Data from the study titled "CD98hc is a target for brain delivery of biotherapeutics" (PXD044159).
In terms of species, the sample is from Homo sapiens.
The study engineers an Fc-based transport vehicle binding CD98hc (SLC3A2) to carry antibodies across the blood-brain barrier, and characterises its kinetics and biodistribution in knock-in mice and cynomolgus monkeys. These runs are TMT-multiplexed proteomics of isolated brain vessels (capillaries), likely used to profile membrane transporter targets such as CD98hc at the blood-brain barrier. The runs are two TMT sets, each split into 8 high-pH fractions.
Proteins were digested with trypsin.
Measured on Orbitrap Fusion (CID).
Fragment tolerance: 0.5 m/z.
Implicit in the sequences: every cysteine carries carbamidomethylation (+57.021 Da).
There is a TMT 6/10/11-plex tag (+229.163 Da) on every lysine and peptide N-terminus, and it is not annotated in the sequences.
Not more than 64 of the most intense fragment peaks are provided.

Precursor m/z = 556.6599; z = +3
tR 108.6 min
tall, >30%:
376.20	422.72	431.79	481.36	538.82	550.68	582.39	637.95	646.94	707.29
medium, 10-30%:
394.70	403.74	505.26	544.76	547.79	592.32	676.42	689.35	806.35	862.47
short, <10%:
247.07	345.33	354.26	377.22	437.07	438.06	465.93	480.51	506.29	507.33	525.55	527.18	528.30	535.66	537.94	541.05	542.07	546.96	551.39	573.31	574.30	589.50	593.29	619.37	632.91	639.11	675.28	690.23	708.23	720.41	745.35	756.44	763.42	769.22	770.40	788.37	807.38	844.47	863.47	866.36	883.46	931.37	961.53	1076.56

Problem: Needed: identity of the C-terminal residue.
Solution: Lysine (K)

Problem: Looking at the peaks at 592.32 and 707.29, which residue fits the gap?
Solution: Gap of 114.97 observed, consistent with residue mass 115.03 for aspartate (D).

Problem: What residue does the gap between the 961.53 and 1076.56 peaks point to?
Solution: Delta = 115.03; match: aspartate (D) (residue mass 115.03).

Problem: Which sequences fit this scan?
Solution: YILGSVVDSEK - near certain

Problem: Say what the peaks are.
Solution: {"354.26": "y4++", "376.20": "y1+", "377.22": "y1+ M+1", "394.70": "y5-H2O++", "403.74": "y5++", "422.72": "b6-H2O++", "431.79": "b6++", "481.36": "b7++", "505.26": "y2+", "538.82": "b8++", "550.68": "p-H2O+++", "582.39": "b9++", "592.32": "y3+", "593.29": "y3+ M+1", "619.37": "b3+", "637.95": "b10-H2O++", "646.94": "b10++", "676.42": "b4+", "689.35": "y4-H2O+", "690.23": "y4-H2O+ M+1", "707.29": "y4+", "708.23": "y4+ M+1", "745.35": "b5-H2O+", "763.42": "b5+", "788.37": "y5-H2O+", "806.35": "y5+", "807.38": "y5+ M+1", "844.47": "b6-H2O+", "862.47": "b6+", "863.47": "b6+ M+1", "961.53": "b7+", "1076.56": "b8+"}

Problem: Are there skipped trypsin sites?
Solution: None present.